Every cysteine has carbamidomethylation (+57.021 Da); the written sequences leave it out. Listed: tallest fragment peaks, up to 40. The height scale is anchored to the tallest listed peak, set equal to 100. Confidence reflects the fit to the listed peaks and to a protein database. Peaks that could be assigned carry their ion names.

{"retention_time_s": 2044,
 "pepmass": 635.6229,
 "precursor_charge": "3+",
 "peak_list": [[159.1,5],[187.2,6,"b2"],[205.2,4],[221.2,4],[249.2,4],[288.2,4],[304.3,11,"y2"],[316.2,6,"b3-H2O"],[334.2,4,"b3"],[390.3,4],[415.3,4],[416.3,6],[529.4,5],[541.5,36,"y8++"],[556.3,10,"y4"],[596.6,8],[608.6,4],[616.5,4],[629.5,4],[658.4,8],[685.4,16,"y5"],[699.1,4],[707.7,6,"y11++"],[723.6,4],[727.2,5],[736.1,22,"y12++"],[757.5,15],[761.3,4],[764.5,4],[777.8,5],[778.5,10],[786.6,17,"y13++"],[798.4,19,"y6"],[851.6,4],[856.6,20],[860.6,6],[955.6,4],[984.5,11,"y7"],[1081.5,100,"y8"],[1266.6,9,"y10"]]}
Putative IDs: {"GEFTGFGQPWLEHDER": 0.99}
Molecular formula: C86H117N23O27; Calculated mass: 1903.8489 Da; Error: -1.1 ppm; Explained intensity: 64%; Backbone bonds with an ion: 11 of 15; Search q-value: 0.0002

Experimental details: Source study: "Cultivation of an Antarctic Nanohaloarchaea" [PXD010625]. Experimental condition: run type: fraction series; organism: Candidatus Nanohaloarchaeum antarcticus with Halorubrum lacusprofundi (enrichment co-culture); material: cells (whole cell protein extract); extract: SDS-PAGE gel slice, in-gel trypsin digest; fraction: gel slice below 52 kDa. Cleavage enzyme: trypsin. Note that the instrument was Orbitrap Fusion Lumos. Fragment masses are of low resolution, good to about 0.5 m/z.